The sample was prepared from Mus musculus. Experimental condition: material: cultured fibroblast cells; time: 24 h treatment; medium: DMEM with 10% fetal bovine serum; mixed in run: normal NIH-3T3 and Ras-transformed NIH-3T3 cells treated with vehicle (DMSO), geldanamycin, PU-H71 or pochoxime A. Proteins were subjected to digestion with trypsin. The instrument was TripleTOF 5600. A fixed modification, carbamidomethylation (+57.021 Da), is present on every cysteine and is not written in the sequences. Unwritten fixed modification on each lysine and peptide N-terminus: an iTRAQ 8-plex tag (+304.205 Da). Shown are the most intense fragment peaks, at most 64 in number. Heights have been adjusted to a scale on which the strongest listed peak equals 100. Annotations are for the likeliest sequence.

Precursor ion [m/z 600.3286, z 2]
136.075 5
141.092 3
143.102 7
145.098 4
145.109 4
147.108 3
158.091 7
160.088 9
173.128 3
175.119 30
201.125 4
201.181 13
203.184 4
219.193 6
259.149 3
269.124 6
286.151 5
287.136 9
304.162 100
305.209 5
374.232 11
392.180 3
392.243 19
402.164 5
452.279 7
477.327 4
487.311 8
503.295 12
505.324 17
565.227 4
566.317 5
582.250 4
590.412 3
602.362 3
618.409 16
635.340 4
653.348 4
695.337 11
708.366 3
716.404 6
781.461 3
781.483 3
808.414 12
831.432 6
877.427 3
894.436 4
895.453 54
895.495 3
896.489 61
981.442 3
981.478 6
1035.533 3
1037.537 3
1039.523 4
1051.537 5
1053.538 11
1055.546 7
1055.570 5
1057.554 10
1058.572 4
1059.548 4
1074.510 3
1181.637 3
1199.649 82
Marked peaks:
175.119	y1
304.162	y2
582.250	y4
695.337	y5
808.414	y6
392.243	b1
505.324	b2
618.409	b3
781.483	b4
896.489	b5
158.091	y1-NH3
286.151	y2-H2O
287.136	y2-NH3
402.164	y3-NH3
565.227	y4-NH3
487.311	b2-H2O
477.327	a2
590.412	a3
1199.649	prec
392.180	internal LYD
136.075	Y immonium
305.209	tag ion
Top candidate: SILYDER (very high, 99%)
Modified residues: only the fixed ones; Elemental formula: C46[13C]7H86N13[15N]O17; Error: -6.2 ppm; Matched intensity: 61%; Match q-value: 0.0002; Species: Mus musculus; Neutral mass: 1198.643 Da